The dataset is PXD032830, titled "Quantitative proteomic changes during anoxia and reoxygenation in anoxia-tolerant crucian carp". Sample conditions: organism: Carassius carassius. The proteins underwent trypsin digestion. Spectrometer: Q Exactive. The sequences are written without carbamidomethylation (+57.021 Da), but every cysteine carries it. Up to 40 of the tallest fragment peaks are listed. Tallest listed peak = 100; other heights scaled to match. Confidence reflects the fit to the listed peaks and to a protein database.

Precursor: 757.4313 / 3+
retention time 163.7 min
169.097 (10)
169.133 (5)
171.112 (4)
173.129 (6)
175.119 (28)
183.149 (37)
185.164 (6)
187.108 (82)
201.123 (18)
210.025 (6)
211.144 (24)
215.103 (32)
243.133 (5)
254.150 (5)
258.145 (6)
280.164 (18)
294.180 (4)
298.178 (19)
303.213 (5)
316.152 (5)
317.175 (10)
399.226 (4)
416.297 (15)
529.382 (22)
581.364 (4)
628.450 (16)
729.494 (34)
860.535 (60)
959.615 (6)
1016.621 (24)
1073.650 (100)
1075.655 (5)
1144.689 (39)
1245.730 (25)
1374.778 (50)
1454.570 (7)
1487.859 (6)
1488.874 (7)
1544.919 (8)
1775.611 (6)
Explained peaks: y1+ = 175.12, y2+ = 303.21, y3+ = 416.30, y4+ = 529.38, y5+ = 628.45, y6+ = 729.49, y7+ = 860.54, y8+ = 959.62, y9+ = 1016.62, y10+ = 1073.65, y11+ = 1144.69, y12+ = 1245.73, y13+ = 1374.78, y14+ = 1487.86, b2+ = 215.10, b3+ = 316.15, a2+ = 187.11, int LG = 171.11, int VT-CO = 173.13, int PL-CO = 183.15, int VT = 201.12, int PL = 211.14, int IE = 243.13, int SLG = 258.15, int VTP-H2O = 280.16, int VTP = 298.18, int TPLS = 399.23, int PLSLGI = 581.36, y14+ isotope = 1488.87
Interpretation: DVTPLSLGIETAGGVMTVLIKR - high
Precursor mass error: +0.2 ppm; Bond coverage: 16 of 21; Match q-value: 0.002; Cleavage: one end was not made by the enzyme